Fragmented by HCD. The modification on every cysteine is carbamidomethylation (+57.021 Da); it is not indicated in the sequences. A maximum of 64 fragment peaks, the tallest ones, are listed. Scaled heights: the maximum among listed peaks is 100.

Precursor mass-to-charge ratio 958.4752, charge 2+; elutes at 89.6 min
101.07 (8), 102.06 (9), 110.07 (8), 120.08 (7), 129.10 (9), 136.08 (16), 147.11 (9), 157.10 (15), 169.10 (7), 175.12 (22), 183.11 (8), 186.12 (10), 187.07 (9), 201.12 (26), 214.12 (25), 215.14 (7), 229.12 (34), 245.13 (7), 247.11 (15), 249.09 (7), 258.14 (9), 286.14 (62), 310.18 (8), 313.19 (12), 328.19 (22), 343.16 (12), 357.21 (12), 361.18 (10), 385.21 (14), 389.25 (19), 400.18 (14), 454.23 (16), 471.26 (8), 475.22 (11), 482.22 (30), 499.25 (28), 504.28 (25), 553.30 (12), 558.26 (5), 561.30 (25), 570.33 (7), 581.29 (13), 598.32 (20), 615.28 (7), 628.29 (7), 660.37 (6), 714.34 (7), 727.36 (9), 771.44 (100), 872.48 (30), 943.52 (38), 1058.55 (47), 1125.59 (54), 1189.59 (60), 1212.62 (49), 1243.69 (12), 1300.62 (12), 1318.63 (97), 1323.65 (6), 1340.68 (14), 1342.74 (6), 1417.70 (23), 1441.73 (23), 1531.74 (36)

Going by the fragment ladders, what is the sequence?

From precursor m/z 958.4752 and charge 2+, the neutral mass comes to 1914.936 Da.

Here is the y series, read from the C-terminus and starting from water plus a proton (19.018):
y1 175.12: +156.10 = R
y3 389.25: +214.13 = a mass that would fit L/I + T
y4 504.28: +115.03 = D
y? 771.44: +267.16 = a stretch of undetermined residues
y? 872.48: +101.04 = T
y? 943.52: +71.04 = A
y? 1058.55: +115.03 = D
y? 1189.59: +131.04 = M
y? 1318.63: +129.04 = E
y? 1417.70: +99.07 = V
y? 1531.74: +114.04 = N
Remainder from the last y ion to MH+: 384.20 = a stretch of undetermined residues

We read the b series from the N-terminus, starting from a proton (1.007):
b? 157.10: +156.09 = a mass that would fit R, or G + V
b? 286.14: +129.04 = tentatively E
b? 385.21: +99.07 = V
b? 499.25: +114.04 = N
b? 598.32: +99.07 = V
b? 727.36: +129.04 = E

These singly charged ions give only part of the sequence: (156.09 Da)(129.04 Da)VNVEMDAT(267.16 Da)D(214.13 Da)R.

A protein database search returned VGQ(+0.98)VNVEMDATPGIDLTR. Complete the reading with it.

156.09: VG, 156.090 by calculation
129.04: Q(+0.98), 129.043 by calculation
267.16: PGI, 267.158 by calculation
214.13: LT, 214.132 by calculation
Calculated mass 1914.936 Da; observed 1914.936 Da.

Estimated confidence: near certain, 99%
Assigned peaks:
- y(1), 175.12
- y(3), 389.25
- y(4), 504.28
- y(7), 771.44
- y(8), 872.48
- y(9), 943.52
- y(10), 1058.55
- y(11), 1189.59
- y(12), 1318.63
- y(13), 1417.70
- y(14), 1531.74
- b(2), 157.10
- b(3), 286.14
- b(4), 385.21
- b(5), 499.25
- b(6), 598.32
- b(7), 727.36
- y(12)-18, 1300.62
- b(5)-17, 482.22
- b(6)-17, 581.29
- a(2), 129.10
- a(3), 258.14
- a(4), 357.21
- a(5), 471.26
- a(6), 570.33
- internal VN-28, 186.12
- internal GQ(+0.98), 187.07
- internal Q(+0.98)V-28, 201.12
- internal VN, 214.12
- internal LT, 215.14
- internal Q(+0.98)V, 229.12
- internal VNV, 313.19
- internal Q(+0.98)VN, 343.16
- internal GQ(+0.98)VN, 400.18
- imm E, 102.06